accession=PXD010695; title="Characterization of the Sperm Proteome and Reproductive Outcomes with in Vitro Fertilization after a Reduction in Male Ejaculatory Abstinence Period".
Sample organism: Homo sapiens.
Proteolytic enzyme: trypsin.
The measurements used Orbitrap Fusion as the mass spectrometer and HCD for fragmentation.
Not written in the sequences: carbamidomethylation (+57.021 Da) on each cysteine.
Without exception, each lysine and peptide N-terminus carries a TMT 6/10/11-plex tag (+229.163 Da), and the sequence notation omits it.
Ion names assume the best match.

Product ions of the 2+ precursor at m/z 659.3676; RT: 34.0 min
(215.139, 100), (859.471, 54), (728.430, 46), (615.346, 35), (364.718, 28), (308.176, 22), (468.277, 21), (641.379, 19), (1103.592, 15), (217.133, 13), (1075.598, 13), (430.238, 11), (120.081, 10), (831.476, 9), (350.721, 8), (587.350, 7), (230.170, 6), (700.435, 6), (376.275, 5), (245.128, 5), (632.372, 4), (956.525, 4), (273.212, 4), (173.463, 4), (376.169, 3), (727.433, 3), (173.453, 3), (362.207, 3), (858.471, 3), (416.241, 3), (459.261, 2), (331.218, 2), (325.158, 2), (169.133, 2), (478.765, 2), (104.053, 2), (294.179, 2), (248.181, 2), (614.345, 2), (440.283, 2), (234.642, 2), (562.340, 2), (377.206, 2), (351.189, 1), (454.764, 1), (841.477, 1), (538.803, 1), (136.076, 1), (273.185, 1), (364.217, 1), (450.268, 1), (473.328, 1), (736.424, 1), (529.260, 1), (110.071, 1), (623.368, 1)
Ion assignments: 215.139: y2 | 362.207: y3 | 459.261: y4 | 331.218: b1 | 468.277: b2 | 615.346: b3 | 728.430: b4 | 364.718: b4^2+ | 859.471: b5 | 430.238: b5^2+ | 956.525: b6 | 478.765: b6^2+ | 1103.592: b7 | 450.268: b2-H2O | 440.283: a2 | 587.350: a3 | 700.435: a4 | 831.476: a5 | 1075.598: a7 | 217.133: internal PF-CO | 245.128: internal PF | 376.169: internal MPF | 529.260: internal HFLM | 104.053: Imm-M | 110.071: Imm-H | 120.081: Imm-F | 230.170: intact tag
Interpretation: THFLMPFPV (0.99)
Elemental formula: C62[13C]4H97N12[15N]O13S | Theoretical neutral mass: 1316.7154 Da | Precursor mass error: +4.0 ppm | Share of listed intensity explained: 79% | Bond coverage: 7 of 8 | Protein: Presequence protease, mitochondrial (PITRM1, Q5JRX3) | Protein positions: 855-863 | Species: Homo sapiens | Order taken from the database: P8-V9